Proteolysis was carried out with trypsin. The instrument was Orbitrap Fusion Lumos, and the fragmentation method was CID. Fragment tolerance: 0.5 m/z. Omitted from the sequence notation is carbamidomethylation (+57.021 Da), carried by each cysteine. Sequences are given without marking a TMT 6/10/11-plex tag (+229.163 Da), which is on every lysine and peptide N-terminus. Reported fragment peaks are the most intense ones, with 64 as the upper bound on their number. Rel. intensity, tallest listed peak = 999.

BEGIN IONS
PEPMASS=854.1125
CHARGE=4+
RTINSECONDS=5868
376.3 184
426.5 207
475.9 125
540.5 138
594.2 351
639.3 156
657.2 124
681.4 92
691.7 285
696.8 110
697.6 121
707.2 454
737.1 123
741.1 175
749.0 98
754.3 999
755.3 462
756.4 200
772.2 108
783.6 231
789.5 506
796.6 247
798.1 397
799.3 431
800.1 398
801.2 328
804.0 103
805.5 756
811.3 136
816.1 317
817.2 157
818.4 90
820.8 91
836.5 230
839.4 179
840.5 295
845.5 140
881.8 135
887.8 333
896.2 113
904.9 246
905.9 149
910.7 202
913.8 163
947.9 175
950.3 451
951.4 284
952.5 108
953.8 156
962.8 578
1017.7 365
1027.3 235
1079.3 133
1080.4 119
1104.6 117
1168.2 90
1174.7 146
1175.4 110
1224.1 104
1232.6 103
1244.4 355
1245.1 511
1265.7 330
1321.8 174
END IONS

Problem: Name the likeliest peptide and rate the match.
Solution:
1) DFFDPVES(ph)DEDITNVHDDELDS(ph)NK (very likely)

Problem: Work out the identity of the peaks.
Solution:
754.3: b4
962.8: y14 2+
755.3: b4 13C
950.3: b6
799.3: y12-H3PO4 2+
798.1: y11 2+
1244.4: y8
951.4: b6 13C
904.9: y13 2+
1027.3: y15 2+
910.7: b13 2+
376.3: y1
639.3: b3
1079.3: b7
657.2: y3
772.2: y4
1232.6: y18 2+
749.0: y11-H3PO4 2+
1168.2: y17 2+